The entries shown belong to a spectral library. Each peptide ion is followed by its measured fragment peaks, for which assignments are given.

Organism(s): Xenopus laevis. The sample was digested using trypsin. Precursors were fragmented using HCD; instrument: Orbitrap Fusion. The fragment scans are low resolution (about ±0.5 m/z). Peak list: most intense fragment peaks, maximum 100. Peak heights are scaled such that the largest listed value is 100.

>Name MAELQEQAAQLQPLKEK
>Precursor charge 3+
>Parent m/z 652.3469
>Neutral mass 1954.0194
Mass                 RelativeIntensity    ion
==============================================================
129.10               78                   y1-H2O
130.09               59
147.10               37                   y1
158.99               30
175.12               79                   a2
185.16               21                   b2-H2O
201.06               25
203.06               59                   b2
242.18               30
251.18               26
258.11               34                   y2-H2O
276.20               23                   y2
332.16               55                   b3
339.23               16
350.24               15
353.17               15
369.12               17
370.28               15
424.33               14
439.32               13
440.27               13
465.16               17
468.22               15
482.98               14
500.34               20                   y4-NH3
543.37               16
559.09               21
594.22               46
595.38               22
596.29               21
614.34               100                  y5
615.33               37                   y5 isotope
643.42               26
724.39               20                   y6-H2O
742.39               21                   y6
746.58               24
747.54               37
755.76               38                   y13(2+)
770.32               30
812.24               22                   y14(2+) or b7-H2O
812.99               29
820.00               22
827.48               35
855.55               37                   y7
891.51               23
901.20               12
903.39               15
906.25               11
912.54               33                   y16(2+)
941.45               14
983.52               12                   y8
1009.32              10
1029.59              8
1054.70              33                   y9
1055.76              15                   y9 isotope
1090.54              11
1093.52              8
1110.04              6
1125.62              30                   y10
1126.61              11                   y10 isotope
1130.50              8
1168.43              7
1174.71              8
1210.49              3
1212.90              6
1236.56              9
1237.68              3
1253.60              19                   y11
1254.71              5                    y11 isotope
1316.58              4
1319.43              5
1349.69              4
1366.40              4
1382.78              13                   y12
1383.73              6                    y12 isotope
1429.52              3
1436.53              3
1445.79              4
1446.76              3
1461.86              2
1467.19              2
1511.75              1
1520.88              1
1523.96              1
1544.64              1
1569.54              2
1570.86              1
1606.84              1
1655.82              2
1684.67              2
1705.74              2
1800.64              1
END
Est. probability: 99%

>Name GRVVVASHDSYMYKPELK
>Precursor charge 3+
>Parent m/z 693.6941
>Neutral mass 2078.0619
Mass                 RelativeIntensity    ion
==============================================================
129.03               30                   y1-H2O
130.10               16
136.03               80                   imm. Y
137.14               9
147.18               20                   y1
175.12               11
204.19               12
249.09               100
250.12               23
260.12               19                   y2
277.18               13
292.16               11                   b6(2+)
303.19               12
314.21               8
321.23               13
340.22               12
389.63               9
390.35               11
403.84               19                   b8(2+)
461.46               61                   b9(2+)
478.08               12
479.27               28
486.21               21                   y4
495.86               14                   b10-H2O(2+)
504.90               30                   b10(2+)
535.17               12
572.22               21
577.34               19                   b11-H2O(2+)
583.69               13
586.40               25                   b11(2+)
629.32               27
630.27               29
652.46               22
669.29               29                   b7
705.92               10                   y11(2+)
733.51               14                   b13(2+)
744.58               7
777.31               13                   y6
778.36               11
779.45               7
831.39               7
842.80               6
848.80               6
890.53               8                    y7-H2O
892.37               6
893.41               8
908.42               13                   y7
909.49               10
910.46               14                   b16(2+)
921.34               7                    b9
923.44               8
924.43               6
1007.40              16
1008.40              12
1063.50              17
1064.37              16
1065.48              10
1092.45              12
1109.62              7
1110.46              35
1111.47              26
1158.53              10                   y9
1159.47              10
1160.48              7
1239.36              4
1240.47              3
1273.54              4                    y10
1274.59              14
1275.47              4
1276.71              3
1302.57              1                    b12
1422.97              2
1466.64              2
1483.36              3
1542.64              1
1558.75              1
1563.49              1
1626.15              1
1638.74              2
END
Est. probability: 99%

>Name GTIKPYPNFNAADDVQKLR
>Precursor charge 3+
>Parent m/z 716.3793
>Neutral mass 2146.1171
Mass                 RelativeIntensity    ion
==============================================================
129.10               84
136.06               41                   imm. Y
159.13               61                   b2
175.14               35                   y1
183.16               100
187.13               39
200.19               36
212.21               36
223.04               26
226.20               28
242.18               32
282.12               25
325.15               39
341.21               21
358.05               21
371.22               19
372.11               18
379.97               19                   y6(2+)
411.19               22
428.37               19
441.19               19
454.07               18
483.24               25
498.12               21
518.27               23
544.32               27                   y4
557.91               27                   b10-H2O(2+)
563.81               44
569.32               30
572.17               23
643.69               35
644.98               35
647.24               29
660.44               28                   b6
669.14               33
698.91               50
707.28               75
710.73               52                   p-H2O(3+)
725.81               34
741.58               35
816.40               29
848.41               36
871.42               36                   b8
872.43               34
873.46               60                   y7
874.47               44
929.48               29                   y16-H2O(2+)
944.47               57                   y8
970.17               27
974.56               30
976.47               69
977.46               31
1005.54              38
1015.65              30                   y9
1053.54              21
1089.57              71
1090.54              22
1094.55              23
1110.78              70
1111.61              26
1126.53              40
1127.61              24
1129.53              19                   y10
1146.39              26
1202.60              21
1203.62              36                   b11
1233.76              15
1235.25              10
1276.68              9                    y11
1288.92              11
1304.58              8
1305.61              5
1322.61              9
1330.20              8
1340.54              6
1393.90              7
1431.65              6
1450.79              3
1453.82              5
1470.84              4
1487.71              8                    y13
1488.69              10
1501.76              2
1503.69              2
1517.76              5
1518.45              2
1581.93              4
1595.76              2
1648.93              3
1659.51              3
1685.50              3
1689.20              4
1708.60              2
1733.15              4
1750.63              4
1816.60              2
1874.94              3
1879.37              2
END
Est. probability: 99%

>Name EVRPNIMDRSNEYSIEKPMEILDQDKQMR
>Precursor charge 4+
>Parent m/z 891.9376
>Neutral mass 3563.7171
Mass                 RelativeIntensity    ion
==============================================================
129.13               22
130.19               6
147.20               5
175.07               6                    y1
197.17               4
199.21               5
200.98               15                   a2
229.08               6                    b2
240.16               14
243.44               7
255.98               5
258.11               6
328.18               4
342.97               4
358.16               18
367.13               4                    b3-H2O
371.68               4
385.21               4                    b3
403.52               5
434.28               8                    y3
449.15               4
460.79               7                    y7(2+)
471.29               4
492.08               5
517.28               9                    y8(2+)
534.50               7
556.74               7
562.24               27                   y4
563.23               8                    y4 isotope
574.22               6
639.99               5
647.24               8
656.85               8                    b11(2+)
665.71               9
677.02               10                   y5
679.18               6
720.91               27
721.85               16
744.10               13
752.22               39
753.07               32
753.73               12
805.35               31                   y6
859.95               52
887.79               87                   p-H2O(4+)
888.50               73
902.82               33                   b15(2+)
903.48               32
920.51               47                   y7
921.28               28
967.60               65                   b16(2+)
968.55               26
1002.24              30                   b25(3+)
1031.66              100                  b17(2+)
1032.41              33
1033.31              54                   y8
1034.52              22
1061.56              20
1107.50              8
1108.45              10
1109.68              8
1131.33              18
1146.48              27                   y9
1147.51              13                   y9 isotope
1200.70              8
1208.10              9
1210.83              14
1273.17              11
1275.76              15                   y10
1293.78              11
1301.44              4
1313.45              4
1330.75              4
1351.98              3
1365.84              3
1381.49              5
1407.50              5
1408.70              4
1486.66              3                    y12-NH3
1494.59              3
1495.70              3
1497.90              2
1503.05              3
1504.72              12
1505.86              3
1534.75              1
1549.43              2
1566.62              3
1631.89              1                    y13
1656.76              4
1675.73              1
1689.94              1
1722.10              1
1830.94              2
END
Est. probability: 99%